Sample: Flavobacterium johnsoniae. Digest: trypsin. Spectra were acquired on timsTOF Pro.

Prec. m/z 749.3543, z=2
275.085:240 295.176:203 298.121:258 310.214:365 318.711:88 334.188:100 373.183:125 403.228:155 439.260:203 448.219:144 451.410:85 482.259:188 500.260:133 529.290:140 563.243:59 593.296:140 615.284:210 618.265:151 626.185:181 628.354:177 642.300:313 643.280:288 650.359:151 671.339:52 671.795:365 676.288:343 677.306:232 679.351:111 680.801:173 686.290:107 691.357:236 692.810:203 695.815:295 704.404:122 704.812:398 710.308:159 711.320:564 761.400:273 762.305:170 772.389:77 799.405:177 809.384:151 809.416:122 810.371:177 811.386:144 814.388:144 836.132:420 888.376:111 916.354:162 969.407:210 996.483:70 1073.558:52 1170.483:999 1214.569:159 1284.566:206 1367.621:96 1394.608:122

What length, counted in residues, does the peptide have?
It has 13 residues.

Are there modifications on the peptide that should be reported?
Affirmative: carbamidomethylation on C6.

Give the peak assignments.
{"y4": 448.219, "y5": 563.243, "y6": 710.308, "y7": 809.384, "y8": 969.407, "y10": 1170.483, "y12^2": 692.810, "b5": 529.290, "y3-18": 373.183, "b3-18": 310.214}

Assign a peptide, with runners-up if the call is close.
- ITISNC[Carbamidomethyl]VFDGTDR | firm, 99%

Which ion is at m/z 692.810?
The ion y12^2 accounts for m/z 692.810: the last 12 residues (TISNCVFDGTDR), charge 2+.

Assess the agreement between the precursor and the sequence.
The theoretical m/z is 749.3537, which gives an error of +0.7 ppm.

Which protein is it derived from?
Polygalacturonase (BKM63_19770, A0A1J7CF78), residues 305 to 317.

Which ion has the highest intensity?
The ion y10 accounts for m/z 1170.483: the last 10 residues (SNCVFDGTDR), charge 1+.